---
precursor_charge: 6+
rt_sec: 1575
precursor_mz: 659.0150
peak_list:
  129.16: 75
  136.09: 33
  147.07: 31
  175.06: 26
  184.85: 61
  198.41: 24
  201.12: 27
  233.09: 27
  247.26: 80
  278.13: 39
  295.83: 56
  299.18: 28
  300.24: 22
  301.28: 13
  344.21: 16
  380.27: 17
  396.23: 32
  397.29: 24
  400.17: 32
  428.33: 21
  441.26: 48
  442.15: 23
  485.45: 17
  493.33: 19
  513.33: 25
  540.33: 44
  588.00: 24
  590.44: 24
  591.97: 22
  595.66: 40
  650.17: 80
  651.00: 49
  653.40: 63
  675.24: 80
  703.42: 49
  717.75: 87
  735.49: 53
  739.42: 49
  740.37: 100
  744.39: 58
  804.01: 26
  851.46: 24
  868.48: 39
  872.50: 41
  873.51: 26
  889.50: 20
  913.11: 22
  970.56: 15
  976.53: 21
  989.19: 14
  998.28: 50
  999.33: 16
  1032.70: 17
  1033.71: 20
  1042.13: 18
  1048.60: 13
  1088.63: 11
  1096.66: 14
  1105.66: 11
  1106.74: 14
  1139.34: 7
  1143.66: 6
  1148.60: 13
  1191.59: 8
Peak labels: 147.07 [y1 +K]; 278.13 [y2 +M]; 441.26 [y3 +Y]; 540.33 [y4 +V]; 653.40 [y5 +L]; 740.37 [y6 +S]; 868.48 [y7 +Q]; 970.56 [y26+++]; 299.18 [b3 +ARA]; 396.23 [b4 +P]; 493.33 [b5 +P]; 247.26 [b5++]; 590.44 [b6 +P]; 295.83 [b6++]; 344.21 [b7++ +P]; 744.39 [b8 +G]; 872.50 [b9 +K]; 485.45 [b10++ +P]; 804.01 [b23+++]; 129.16 [y1-H2O]; 851.46 [y7-NH3]; 136.09 [imm Y]; 873.51 [b9 isotope]
Ranking:
  ARAPPPPGKPAAQNVHSEQKLPHDATLGSQQSLVYMK (prob. 99%)
Molecular formula: C173H278N52O52S; Error: +0.9 ppm; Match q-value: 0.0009; Organism: Mus musculus; Measured neutral mass: 3948.046 Da; Stretches of unproven order: A1-A3, A12-H23, D24-Q30

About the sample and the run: The sample originates from Mus musculus. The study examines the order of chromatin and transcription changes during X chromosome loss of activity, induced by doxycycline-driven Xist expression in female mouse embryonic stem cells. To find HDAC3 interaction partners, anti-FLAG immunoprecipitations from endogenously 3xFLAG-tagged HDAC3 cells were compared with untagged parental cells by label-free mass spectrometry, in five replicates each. Nuclear extracts, anti-FLAG M2 magnetic bead IP, on-bead trypsin/LysC digestion, C18 StageTip desalting; nano-LC on 50 cm C18 column, 100 min gradient, Orbitrap Fusion with HCD fragmentation and ion trap MS2; label-free quantification. Sample details: strain: TX1072 female embryonic stem cell line or derived clone; material: embryonic stem cell nuclear extract; extract: anti-FLAG immunoprecipitation, on-bead digest. Cleaved with trypsin. Data were collected with HCD fragmentation on Orbitrap Fusion. Fragment m/z values are accurate only to about 0.5.